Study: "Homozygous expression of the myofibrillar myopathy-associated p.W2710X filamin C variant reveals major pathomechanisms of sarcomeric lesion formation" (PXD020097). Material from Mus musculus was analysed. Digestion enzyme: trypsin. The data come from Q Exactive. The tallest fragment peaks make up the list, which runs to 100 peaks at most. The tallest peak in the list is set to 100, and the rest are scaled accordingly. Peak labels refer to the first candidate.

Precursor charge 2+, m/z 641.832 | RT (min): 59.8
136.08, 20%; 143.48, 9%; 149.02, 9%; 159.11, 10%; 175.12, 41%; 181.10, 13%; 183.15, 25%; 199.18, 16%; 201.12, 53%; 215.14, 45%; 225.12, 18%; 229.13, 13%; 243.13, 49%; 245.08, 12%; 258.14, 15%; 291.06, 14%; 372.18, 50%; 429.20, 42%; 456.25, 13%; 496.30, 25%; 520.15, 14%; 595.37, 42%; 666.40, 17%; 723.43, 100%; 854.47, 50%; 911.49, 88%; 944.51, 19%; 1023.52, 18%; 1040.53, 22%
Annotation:
* 723.43 = y7
* 911.49 = y9
* 854.47 = y8
* 372.18 = b3
* 243.13 = b2
* 215.14 = a2
* 429.20 = b4
* 595.37 = y5
* 175.12 = y1
* 496.30 = y4
* 1040.53 = y10
* 225.12 = b2-H2O
* 666.40 = y6
* 456.25 = y9++
Best hit: [Formyl]-TLEGMGAVHALR
Certainty: 90%
Could also be: none found
Elemental formula: C54H91N17O17S | Calculated mass: 1281.6500 Da | Matched intensity: 70% | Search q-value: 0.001 | Source protein: Titin (Ttn, A2ASS6) | Position in protein: 32819-32830 | Neutral mass: 1281.649 Da